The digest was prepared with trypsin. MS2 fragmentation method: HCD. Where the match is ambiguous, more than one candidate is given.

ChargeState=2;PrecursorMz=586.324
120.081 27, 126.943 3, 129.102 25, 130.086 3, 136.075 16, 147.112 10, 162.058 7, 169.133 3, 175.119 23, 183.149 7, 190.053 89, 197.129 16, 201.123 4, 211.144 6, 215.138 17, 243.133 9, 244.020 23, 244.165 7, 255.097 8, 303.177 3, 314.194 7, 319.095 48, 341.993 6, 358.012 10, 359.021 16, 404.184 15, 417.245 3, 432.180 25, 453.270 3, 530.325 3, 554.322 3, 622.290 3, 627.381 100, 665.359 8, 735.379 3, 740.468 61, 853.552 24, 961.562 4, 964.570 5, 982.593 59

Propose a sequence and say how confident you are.
[Acetyl]-M[Oxidation]EILPILER - 0.99

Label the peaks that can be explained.
| m/z | ion |
|---|---|
| 162.058 | a1 |
| 175.119 | y1 |
| 183.149 | internal LP-CO |
| 190.053 | b1 |
| 211.144 | internal LP |
| 215.138 | internal EI-CO |
| 243.133 | internal EI |
| 255.097 | b2-CH4SO |
| 314.194 | y5^2 |
| 319.095 | b2 |
| 404.184 | a3 |
| 417.245 | y3 |
| 432.180 | b3 |
| 453.270 | internal EILP |
| 530.325 | y4 |
| 554.322 | prec-CH4SO^2 |
| 627.381 | y5 |
| 740.468 | y6 |
| 853.552 | y7 |
| 982.593 | y8 |

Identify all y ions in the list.
y1, y3, y4, y5, y6, y7 and y8.